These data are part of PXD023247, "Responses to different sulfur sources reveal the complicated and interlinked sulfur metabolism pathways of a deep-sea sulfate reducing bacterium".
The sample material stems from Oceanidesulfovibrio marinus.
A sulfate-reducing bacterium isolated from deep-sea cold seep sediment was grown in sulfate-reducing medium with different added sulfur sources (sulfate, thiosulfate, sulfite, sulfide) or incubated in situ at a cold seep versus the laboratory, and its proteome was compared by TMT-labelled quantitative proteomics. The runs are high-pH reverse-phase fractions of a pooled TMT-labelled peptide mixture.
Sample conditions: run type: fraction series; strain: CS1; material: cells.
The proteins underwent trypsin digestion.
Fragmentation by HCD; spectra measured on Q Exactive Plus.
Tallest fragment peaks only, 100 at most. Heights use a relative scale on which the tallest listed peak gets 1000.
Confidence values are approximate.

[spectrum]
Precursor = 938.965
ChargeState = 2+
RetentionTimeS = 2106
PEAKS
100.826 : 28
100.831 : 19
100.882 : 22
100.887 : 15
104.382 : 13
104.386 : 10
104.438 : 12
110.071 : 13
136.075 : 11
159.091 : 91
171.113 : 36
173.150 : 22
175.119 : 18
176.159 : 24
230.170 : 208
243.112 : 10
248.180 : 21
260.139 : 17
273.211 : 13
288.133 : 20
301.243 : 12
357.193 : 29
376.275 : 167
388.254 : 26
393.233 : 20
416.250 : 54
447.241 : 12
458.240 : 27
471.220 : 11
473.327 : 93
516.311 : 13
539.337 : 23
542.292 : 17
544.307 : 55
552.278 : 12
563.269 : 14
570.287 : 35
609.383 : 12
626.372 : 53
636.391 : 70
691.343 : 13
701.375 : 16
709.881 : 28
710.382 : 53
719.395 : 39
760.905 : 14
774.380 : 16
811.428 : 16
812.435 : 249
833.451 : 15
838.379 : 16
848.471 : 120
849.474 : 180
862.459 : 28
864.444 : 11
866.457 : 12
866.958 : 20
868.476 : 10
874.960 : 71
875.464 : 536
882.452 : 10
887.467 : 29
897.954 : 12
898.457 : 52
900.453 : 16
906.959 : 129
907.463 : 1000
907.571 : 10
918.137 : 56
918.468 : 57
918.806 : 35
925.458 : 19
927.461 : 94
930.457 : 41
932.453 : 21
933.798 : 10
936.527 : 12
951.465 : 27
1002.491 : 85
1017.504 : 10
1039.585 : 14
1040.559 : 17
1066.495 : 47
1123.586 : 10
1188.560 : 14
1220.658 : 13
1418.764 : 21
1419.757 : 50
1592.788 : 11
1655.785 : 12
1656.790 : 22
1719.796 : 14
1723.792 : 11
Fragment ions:
376.275	y1+
539.337	y2+
626.372	y3+
812.435	y5+
416.250	b1+
544.307	b2+
691.343	b3+
838.379	b4+
951.465	b5+
774.380	b4-CH4SO+
887.467	b5-CH4SO+
388.254	a1+
516.311	a2+
930.457	prec-NH3++
136.075	Imm-Y
159.091	Imm-W
230.170	intact tag
Proposed peptide: [+229.1629]-WQM[+15.9949]M[+15.9949]INGESYK[+229.1629]
Estimated confidence: strong
Modifications: a TMT 6/10/11-plex tag on the N-terminus, oxidation on M3, oxidation on M4 and a TMT 6/10/11-plex tag on K11
Monoisotopic mass: 1875.9265 Da
Matched intensity: 23%
Taxon: Oceanidesulfovibrio marinus
Precursor neutral mass: 1875.915 Da